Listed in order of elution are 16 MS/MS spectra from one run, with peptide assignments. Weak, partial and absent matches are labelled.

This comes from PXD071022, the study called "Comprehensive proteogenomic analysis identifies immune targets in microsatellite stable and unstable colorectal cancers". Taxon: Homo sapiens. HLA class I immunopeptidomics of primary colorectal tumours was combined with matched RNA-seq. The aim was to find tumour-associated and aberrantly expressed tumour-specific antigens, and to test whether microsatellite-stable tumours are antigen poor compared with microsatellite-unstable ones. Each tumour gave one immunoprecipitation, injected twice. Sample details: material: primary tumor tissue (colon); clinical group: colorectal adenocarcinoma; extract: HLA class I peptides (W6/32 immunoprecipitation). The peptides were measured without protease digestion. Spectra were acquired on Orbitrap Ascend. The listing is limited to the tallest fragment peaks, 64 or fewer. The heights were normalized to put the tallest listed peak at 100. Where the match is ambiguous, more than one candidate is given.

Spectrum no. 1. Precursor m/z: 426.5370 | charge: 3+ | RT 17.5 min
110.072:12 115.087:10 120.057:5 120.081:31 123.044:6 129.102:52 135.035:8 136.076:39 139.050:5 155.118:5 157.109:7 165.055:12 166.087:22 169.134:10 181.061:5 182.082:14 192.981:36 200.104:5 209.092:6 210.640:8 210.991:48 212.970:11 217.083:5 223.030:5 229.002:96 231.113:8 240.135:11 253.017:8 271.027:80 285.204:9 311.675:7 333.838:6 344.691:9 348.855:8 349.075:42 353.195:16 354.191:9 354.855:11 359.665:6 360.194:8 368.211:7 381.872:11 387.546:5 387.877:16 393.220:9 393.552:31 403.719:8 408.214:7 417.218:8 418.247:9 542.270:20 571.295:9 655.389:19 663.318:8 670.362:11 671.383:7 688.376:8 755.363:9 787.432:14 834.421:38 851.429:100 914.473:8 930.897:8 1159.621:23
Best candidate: none found

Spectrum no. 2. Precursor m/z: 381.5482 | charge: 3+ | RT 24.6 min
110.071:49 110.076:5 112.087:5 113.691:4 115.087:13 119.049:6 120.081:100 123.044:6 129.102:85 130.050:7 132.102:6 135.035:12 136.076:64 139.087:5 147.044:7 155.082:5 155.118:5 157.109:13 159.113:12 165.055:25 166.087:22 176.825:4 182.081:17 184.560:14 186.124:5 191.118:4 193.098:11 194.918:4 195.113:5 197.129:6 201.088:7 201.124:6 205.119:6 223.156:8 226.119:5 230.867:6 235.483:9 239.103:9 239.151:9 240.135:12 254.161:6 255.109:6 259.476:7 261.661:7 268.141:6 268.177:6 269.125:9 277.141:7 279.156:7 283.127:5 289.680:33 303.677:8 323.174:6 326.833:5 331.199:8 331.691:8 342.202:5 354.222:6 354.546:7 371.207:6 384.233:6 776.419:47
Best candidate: no peptide assigned

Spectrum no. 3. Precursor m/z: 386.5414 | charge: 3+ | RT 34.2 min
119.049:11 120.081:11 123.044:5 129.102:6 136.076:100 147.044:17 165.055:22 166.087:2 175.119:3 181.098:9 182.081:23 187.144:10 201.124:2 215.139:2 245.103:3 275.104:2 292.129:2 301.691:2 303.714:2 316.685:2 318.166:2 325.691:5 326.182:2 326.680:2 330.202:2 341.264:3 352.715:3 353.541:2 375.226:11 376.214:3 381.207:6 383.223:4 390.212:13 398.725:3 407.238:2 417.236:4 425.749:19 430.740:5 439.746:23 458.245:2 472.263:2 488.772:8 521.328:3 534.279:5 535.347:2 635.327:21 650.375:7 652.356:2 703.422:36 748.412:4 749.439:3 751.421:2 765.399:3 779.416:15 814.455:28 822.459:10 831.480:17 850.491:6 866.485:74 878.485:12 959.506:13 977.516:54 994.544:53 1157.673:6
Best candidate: YQTITGRRY
Estimated probability: 95%
Explained peaks: imm(Y) = 136.076, y1 = 182.081, int TI-CO = 187.144, int TI = 215.139, b2-NH3 = 275.104, b2 = 292.129, y5-NH3²⁺ = 318.166, y5²⁺ = 326.680, y6²⁺ = 383.223, b8²⁺ = 488.772, y4-NH3 = 534.279, y5-NH3 = 635.327, y5 = 652.356, y6-NH3 = 748.412, y7 = 866.485, b8-NH3 = 959.506, y8-NH3 = 977.516, y8 = 994.544
Likely co-fragmented peptide: RKHIDEVVY, charge 3, m/z 386.88; its peaks: b4 = 535.347, b5 = 650.375, b6 = 779.416, b7 = 878.485

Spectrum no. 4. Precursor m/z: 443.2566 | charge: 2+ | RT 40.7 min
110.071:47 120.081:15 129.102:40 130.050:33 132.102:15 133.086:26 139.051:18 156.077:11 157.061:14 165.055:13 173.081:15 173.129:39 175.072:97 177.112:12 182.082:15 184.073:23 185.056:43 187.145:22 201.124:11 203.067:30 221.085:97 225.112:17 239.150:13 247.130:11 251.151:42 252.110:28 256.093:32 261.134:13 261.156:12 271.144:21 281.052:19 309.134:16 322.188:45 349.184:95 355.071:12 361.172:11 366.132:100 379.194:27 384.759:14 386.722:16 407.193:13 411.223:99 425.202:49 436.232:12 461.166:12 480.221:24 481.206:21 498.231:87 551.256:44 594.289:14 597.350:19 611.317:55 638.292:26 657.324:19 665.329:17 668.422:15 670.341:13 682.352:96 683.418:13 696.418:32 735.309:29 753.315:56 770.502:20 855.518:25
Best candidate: no confident match

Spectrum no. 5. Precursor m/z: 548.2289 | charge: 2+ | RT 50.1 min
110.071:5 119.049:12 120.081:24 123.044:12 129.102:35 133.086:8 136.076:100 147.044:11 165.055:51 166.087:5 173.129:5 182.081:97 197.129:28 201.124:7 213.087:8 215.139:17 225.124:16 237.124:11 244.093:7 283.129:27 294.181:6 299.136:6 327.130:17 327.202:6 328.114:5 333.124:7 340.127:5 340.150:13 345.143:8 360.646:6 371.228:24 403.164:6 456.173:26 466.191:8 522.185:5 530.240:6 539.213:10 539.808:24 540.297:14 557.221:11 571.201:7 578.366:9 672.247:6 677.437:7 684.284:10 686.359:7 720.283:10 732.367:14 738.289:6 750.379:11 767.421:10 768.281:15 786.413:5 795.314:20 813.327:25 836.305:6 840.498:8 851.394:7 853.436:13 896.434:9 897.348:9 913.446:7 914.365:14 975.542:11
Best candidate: ELDPDNETY
Estimated probability: 90%
Explained peaks: imm(Y) = 136.076, y1 = 182.081, a2 = 215.139, b2-H2O = 225.124, y2 = 283.129, int PDN = 327.130, int DPD = 328.114, b3-H2O = 340.150, int NET = 345.143, int PDNE = 456.173, int PDNET = 557.221, b6 = 684.284, y6-H2O = 720.283, y6 = 738.289, b7-H2O = 795.314, b7 = 813.327, b8-NH3 = 897.348

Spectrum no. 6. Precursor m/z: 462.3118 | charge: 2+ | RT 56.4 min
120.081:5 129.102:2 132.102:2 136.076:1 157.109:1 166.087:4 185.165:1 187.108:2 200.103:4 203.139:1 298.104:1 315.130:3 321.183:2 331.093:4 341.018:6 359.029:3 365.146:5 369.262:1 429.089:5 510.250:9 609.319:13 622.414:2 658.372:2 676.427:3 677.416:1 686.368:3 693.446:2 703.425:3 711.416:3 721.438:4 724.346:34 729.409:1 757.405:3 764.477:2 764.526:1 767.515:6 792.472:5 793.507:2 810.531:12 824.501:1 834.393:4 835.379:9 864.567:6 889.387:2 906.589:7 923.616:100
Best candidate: RIVPRAVL
Estimated probability: 85%
Explained peaks: y1 = 132.102, b3 = 369.262, b5 = 622.414, b6-NH3 = 676.427, b6 = 693.446, y7 = 767.515, precursor = 923.616
Likely co-fragmented peptide: AQDVGRMF, charge 2, m/z 462.22; its peaks: y1 = 166.087, b2 = 200.103, b3 = 315.130, y4 = 510.250, y5 = 609.319, y6 = 724.346

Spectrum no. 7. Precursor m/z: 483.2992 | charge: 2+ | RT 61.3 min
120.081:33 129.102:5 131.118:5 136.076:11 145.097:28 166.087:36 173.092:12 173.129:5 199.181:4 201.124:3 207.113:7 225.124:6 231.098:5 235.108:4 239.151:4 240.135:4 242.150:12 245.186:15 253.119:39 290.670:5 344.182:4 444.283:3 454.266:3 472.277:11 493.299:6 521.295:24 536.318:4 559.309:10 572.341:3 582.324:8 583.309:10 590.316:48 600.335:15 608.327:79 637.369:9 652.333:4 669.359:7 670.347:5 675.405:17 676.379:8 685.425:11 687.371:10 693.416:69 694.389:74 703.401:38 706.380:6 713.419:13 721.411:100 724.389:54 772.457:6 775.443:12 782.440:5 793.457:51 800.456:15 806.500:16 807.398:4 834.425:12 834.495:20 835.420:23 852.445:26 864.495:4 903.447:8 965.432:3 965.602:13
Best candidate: NRLHSIIL
Estimated probability: 70%
Explained peaks: y2 = 245.186, a4 = 493.299, b4 = 521.295, b5-H2O = 590.316, b5 = 608.327, a6 = 693.416, b6-H2O = 703.401, b6 = 721.411, a7 = 806.500, b7 = 834.495

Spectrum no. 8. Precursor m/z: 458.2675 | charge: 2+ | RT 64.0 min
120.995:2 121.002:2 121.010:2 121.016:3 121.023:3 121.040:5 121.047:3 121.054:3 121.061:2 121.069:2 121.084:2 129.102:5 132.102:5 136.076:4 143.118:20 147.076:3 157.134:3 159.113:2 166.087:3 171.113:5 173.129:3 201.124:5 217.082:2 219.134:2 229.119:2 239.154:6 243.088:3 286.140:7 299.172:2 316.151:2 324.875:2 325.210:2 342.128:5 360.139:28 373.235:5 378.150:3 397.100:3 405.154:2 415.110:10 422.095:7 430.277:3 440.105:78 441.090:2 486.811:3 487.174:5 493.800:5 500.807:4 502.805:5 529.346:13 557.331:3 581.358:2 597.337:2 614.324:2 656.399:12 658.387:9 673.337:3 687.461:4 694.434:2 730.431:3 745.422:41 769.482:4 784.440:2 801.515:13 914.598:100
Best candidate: GLSEVRAAL
Estimated probability: 95%
Explained peaks: y1 = 132.102, a2 = 143.118, b2 = 171.113, y4 = 430.277, y5 = 529.346, y6 = 658.387, y7 = 745.422

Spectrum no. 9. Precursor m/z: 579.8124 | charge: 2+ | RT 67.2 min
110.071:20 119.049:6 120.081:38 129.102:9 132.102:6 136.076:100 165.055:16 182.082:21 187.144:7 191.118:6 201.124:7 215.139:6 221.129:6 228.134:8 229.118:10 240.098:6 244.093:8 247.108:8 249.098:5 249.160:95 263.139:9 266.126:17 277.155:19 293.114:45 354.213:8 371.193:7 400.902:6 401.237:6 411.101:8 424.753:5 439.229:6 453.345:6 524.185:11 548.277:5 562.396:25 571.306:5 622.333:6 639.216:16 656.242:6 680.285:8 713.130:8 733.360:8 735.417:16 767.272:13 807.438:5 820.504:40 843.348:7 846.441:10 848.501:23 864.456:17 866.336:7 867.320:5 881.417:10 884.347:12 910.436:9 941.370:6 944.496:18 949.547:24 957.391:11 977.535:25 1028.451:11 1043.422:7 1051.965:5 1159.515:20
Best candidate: HQLKDIIEY
Estimated probability: 85%
Explained peaks: imm(H) = 110.071, imm(Y) = 136.076, y1 = 182.082, b2-NH3 = 249.098, b2 = 266.126, y2-H2O = 293.114, b7²⁺ = 424.753, b5 = 622.333, b6 = 735.417, a7 = 820.504, b7 = 848.501, a8 = 949.547, b8 = 977.535

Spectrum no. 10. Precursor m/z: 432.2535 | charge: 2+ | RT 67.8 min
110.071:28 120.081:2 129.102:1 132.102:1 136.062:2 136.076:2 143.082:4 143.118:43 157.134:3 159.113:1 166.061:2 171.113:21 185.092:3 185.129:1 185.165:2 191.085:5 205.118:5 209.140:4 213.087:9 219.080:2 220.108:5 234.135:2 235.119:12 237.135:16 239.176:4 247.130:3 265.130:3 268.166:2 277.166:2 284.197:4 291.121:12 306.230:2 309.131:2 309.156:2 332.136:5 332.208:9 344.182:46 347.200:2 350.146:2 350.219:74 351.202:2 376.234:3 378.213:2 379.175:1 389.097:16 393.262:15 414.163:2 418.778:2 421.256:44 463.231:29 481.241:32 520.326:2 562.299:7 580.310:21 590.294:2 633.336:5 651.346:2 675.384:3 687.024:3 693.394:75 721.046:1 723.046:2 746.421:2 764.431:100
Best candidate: VALVHPDL
Estimated probability: 98%
Explained peaks: imm(H) = 110.071, y1 = 132.102, a2 = 143.118, int AL-CO = 157.134, b2 = 171.113, int PD-CO = 185.092, int AL = 185.129, int VH-CO = 209.140, int PD = 213.087, int HP = 235.119, int VH = 237.135, y2 = 247.130, b3 = 284.197, y3 = 344.182, y6²⁺ = 347.200, int HPD = 350.146, int LVH = 350.219, int ALVH = 421.256, y4-H2O = 463.231, y4 = 481.241, b5 = 520.326, y5-H2O = 562.299, y5 = 580.310, y6-H2O = 675.384, y6 = 693.394, y7-H2O = 746.421, y7 = 764.431

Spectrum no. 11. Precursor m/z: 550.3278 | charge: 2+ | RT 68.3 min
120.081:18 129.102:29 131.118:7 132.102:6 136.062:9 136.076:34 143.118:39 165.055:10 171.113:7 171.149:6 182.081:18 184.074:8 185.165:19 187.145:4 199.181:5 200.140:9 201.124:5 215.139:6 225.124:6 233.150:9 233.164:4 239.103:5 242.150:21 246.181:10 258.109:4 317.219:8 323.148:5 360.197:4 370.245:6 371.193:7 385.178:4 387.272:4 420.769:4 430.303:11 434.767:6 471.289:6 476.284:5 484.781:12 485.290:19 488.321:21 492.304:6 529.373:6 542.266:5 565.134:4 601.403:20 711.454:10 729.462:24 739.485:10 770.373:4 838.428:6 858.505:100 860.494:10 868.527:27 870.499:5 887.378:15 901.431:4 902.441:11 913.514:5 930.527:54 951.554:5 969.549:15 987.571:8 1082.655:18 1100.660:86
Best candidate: IQEQITRVL
Estimated probability: 95%
Explained peaks: y1 = 132.102, b2-NH3 = 225.124, b2 = 242.150, y3-NH3 = 370.245, b3 = 371.193, y3 = 387.272, y4-NH3 = 471.289, b8²⁺ = 484.781, y4 = 488.321, y5 = 601.403, y6-H2O = 711.454, y6 = 729.462, y7 = 858.505

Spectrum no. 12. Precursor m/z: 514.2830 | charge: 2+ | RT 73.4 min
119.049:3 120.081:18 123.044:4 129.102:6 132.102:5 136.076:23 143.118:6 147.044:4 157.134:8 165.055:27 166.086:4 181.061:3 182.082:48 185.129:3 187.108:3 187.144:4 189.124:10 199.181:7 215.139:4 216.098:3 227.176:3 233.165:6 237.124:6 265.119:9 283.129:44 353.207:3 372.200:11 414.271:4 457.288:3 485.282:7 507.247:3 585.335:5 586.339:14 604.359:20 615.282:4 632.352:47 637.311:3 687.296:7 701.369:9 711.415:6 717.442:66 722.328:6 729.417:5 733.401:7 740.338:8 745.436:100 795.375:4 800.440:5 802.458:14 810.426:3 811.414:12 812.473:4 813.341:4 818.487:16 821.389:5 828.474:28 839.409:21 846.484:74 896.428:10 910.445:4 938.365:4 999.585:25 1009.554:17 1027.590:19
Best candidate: SQRIFITY
Estimated probability: 95%
Explained peaks: imm(F) = 120.081, imm(Y) = 136.076, y1 = 182.082, int IT-CO = 187.144, int IT = 215.139, b2 = 216.098, y2-H2O = 265.119, y2 = 283.129, b3 = 372.200, a4 = 457.288, b4 = 485.282, a5 = 604.359, b5 = 632.352, a6 = 717.442, b6 = 745.436, y6 = 812.473, a7 = 818.487, b7-H2O = 828.474, b7 = 846.484

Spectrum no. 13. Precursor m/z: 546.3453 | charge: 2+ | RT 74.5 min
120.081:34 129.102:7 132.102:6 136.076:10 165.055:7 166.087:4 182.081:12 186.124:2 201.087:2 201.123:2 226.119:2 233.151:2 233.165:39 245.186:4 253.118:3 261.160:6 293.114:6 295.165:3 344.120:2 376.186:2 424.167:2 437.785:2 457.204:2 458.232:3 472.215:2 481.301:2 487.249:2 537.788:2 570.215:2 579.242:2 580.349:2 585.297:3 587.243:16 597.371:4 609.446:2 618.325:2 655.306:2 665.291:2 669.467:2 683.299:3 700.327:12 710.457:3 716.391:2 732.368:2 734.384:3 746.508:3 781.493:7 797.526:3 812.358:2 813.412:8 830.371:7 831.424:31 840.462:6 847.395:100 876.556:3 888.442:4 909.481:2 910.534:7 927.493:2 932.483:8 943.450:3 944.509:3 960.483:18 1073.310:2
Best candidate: SKVKLLQLY
Estimated probability: 55%
Explained peaks: imm(Y) = 136.076, y1 = 182.081, y2 = 295.165, b6 = 669.467, b7 = 797.526, y7 = 876.556
Likely co-fragmented peptide: FIDKNNDLL, charge 2, m/z 546.29; its peaks: y1 = 132.102, y2 = 245.186, b2 = 261.160, b3 = 376.186, b5 = 618.325, y6 = 716.391, b6 = 732.368, y7 = 831.424, b7 = 847.395, y8 = 944.509, b8 = 960.483

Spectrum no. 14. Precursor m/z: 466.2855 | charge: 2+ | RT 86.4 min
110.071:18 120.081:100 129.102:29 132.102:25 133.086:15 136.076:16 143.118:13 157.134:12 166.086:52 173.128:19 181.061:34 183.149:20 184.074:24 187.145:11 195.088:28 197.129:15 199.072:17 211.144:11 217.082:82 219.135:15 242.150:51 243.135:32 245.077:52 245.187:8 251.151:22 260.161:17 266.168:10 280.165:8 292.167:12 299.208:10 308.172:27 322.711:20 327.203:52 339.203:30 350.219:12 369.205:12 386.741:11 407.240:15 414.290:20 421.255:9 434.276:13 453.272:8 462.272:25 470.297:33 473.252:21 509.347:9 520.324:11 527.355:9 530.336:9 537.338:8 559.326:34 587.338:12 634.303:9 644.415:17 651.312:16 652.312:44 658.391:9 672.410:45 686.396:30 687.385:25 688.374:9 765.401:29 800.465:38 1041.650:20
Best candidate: YKGIPLQL
Estimated probability: 90%
Explained peaks: y1 = 132.102, imm(Y) = 136.076, y2-H2O = 242.150, y2-NH3 = 243.135, y2 = 260.161, b5²⁺ = 280.165, b2 = 292.167, a4 = 434.276, y4-NH3 = 453.272, b4 = 462.272, y4 = 470.297, b5 = 559.326, a6 = 644.415, b6 = 672.410, b7 = 800.465

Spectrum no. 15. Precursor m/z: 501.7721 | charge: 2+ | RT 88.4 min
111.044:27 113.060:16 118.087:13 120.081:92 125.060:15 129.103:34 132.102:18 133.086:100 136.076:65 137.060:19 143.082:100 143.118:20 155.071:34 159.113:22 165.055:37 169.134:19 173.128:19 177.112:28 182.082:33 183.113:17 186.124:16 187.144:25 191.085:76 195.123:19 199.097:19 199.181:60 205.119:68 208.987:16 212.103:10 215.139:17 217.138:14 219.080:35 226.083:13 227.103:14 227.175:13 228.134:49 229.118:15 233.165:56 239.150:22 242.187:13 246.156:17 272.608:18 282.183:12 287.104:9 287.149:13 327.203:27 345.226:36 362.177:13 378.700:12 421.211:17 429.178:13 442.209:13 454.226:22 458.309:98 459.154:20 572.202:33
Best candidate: no confident match

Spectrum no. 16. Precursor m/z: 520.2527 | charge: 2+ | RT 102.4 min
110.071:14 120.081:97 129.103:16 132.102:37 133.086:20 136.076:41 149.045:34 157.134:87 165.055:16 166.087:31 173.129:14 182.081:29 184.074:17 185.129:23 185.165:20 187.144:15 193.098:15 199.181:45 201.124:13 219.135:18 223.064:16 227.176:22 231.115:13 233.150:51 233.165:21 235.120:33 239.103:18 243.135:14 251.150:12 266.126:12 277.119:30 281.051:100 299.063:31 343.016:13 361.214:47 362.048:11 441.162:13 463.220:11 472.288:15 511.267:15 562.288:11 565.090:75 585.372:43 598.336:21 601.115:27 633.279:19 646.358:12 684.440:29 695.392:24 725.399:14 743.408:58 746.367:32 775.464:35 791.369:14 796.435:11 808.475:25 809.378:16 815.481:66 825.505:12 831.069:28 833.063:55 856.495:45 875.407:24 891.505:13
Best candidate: not identified